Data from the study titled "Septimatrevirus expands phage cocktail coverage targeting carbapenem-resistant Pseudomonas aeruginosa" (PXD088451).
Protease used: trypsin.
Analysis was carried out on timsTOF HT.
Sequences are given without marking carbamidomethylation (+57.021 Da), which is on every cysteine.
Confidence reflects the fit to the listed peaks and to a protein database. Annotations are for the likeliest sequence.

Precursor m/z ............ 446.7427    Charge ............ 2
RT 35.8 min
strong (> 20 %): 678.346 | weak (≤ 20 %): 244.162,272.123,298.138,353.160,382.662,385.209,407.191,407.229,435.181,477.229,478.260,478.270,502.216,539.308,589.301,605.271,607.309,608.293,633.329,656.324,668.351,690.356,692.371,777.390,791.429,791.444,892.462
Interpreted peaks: 407.23 -> y3, 478.27 -> y4, 607.31 -> y5, 678.35 -> y6, 791.43 -> y7, 589.30 -> y5-H2O, 272.12 -> int(AEA), 385.21 -> int(LAEA)
Candidate peptides:
- TLAEAYPK: secure
Modified residues: none; Formula: C41H65N9O13; Monoisotopic mass: 891.4702 Da; Error: +0.7 ppm; Backbone bonds with an ion: 5 of 7; Order not fixed by the main ion series: Y6-K8